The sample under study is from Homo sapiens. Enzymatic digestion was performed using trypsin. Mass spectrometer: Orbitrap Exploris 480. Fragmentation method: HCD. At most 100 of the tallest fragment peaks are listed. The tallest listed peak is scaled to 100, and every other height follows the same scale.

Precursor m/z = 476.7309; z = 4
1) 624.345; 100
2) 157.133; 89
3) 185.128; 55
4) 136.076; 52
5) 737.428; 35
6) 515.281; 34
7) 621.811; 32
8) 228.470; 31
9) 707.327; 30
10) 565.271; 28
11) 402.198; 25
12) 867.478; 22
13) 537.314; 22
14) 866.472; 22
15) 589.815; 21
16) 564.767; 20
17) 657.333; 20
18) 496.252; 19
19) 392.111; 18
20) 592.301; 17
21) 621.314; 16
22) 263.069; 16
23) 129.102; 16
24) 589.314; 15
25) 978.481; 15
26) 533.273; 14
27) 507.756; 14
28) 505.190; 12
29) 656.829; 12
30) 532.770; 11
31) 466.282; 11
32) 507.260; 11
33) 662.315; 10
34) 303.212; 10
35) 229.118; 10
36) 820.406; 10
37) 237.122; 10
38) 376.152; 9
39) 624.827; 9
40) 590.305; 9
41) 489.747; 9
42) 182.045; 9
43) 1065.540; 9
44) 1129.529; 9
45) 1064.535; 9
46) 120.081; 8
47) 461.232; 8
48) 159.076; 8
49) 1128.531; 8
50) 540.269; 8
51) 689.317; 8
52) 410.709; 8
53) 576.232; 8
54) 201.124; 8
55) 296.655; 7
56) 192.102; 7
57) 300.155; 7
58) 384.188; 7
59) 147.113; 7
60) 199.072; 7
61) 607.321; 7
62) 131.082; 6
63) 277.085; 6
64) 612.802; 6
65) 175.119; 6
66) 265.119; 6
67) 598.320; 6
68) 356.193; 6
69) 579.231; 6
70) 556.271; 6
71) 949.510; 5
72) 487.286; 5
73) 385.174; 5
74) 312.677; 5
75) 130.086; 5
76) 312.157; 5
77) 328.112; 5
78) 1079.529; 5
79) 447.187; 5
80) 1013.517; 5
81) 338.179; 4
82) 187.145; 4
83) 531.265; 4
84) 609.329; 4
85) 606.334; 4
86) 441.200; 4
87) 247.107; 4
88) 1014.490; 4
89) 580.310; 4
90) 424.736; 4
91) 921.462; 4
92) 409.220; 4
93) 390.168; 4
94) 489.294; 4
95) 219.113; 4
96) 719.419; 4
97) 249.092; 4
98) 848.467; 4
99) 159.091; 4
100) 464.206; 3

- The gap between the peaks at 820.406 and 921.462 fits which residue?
  The two peaks differ by 101.056; this matches threonine (T), residue mass 101.048.

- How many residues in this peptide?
  A total of 16 residues.

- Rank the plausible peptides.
  KGTDIM[Oxidation]YTGTLDCWRK
Probability: 0.99

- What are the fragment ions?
  147.113 (y1), 303.212 (y2), 489.294 (y3), 592.301 (y4), 296.655 (y4++), 707.327 (y5), 820.406 (y6), 410.709 (y6++), 921.462 (y7), 461.232 (y7++), 978.481 (y8), 489.747 (y8++), 1079.529 (y9), 540.269 (y9++), 402.198 (b4), 515.281 (b5), 662.315 (b6), 129.102 (y1-H2O), 130.086 (y1-NH3), 689.317 (y5-H2O), 531.265 (y9-H2O++), 612.802 (y10-H2O++), 384.188 (b4-H2O), 385.174 (b4-NH3), 598.320 (b6-CH4SO), 487.286 (a5), 376.152 (internal DIM[Oxidation]), 136.076 (imm(Y)), 159.091 (imm(W))
Looks chimeric with: LALDM[Oxidation]EISAYRK, charge 3, m/z 475.92; its peaks: 185.128 (b2), 537.314 (y4), 624.345 (y5), 737.428 (y6), 866.472 (y7), 1128.531 (y9)